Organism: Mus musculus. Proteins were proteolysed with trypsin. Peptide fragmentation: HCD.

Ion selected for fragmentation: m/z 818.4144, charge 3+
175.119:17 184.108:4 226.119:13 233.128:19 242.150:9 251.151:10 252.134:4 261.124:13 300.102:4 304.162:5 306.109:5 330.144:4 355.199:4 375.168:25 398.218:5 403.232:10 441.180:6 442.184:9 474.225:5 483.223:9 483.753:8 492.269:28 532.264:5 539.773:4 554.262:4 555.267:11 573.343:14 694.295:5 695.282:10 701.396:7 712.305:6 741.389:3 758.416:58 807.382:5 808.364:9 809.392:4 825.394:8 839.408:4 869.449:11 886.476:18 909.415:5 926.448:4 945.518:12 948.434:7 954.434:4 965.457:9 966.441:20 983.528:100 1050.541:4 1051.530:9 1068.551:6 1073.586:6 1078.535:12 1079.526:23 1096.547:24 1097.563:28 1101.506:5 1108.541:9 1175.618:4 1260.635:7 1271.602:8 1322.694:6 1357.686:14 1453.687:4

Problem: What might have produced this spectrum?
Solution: {"QMDVTHLTGLPYNPQGQGIVER": 0.99}

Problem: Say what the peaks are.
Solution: [(175.119, "y1"), (304.162, "y2"), (403.232, "y3"), (701.396, "y6"), (758.416, "y7"), (886.476, "y8"), (983.528, "y9"), (492.269, "y9^2"), (1097.563, "y10"), (1260.635, "y11"), (1357.686, "y12"), (712.305, "b6"), (825.394, "b7"), (926.448, "b8"), (1096.547, "b10"), (741.389, "y7-NH3"), (869.449, "y8-NH3"), (483.753, "y9-NH3^2"), (694.295, "b6-H2O"), (695.282, "b6-NH3"), (807.382, "b7-H2O"), (808.364, "b7-NH3"), (909.415, "b8-NH3"), (965.457, "b9-H2O"), (966.441, "b9-NH3"), (1078.535, "b10-H2O"), (1079.526, "b10-NH3"), (539.773, "b10-H2O^2"), (1453.687, "b13-NH3"), (839.408, "b15-H2O^2"), (1068.551, "a10"), (226.119, "int(PQ)"), (233.128, "int(PY-CO)"), (251.151, "int(HL)"), (261.124, "int(PY)"), (375.168, "int(PYN)")]

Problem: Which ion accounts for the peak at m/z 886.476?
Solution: Ion y8 is the peak at m/z 886.476: the last 8 residues (QGQGIVER), charge 1+.

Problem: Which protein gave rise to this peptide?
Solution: IgE-binding protein (Iap, P03975), residues 457 to 478 (not unique: other genes encoding it, 7).

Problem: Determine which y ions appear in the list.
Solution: y1, y2, y3, y6, y7, y8, y9, y10, y11 and y12.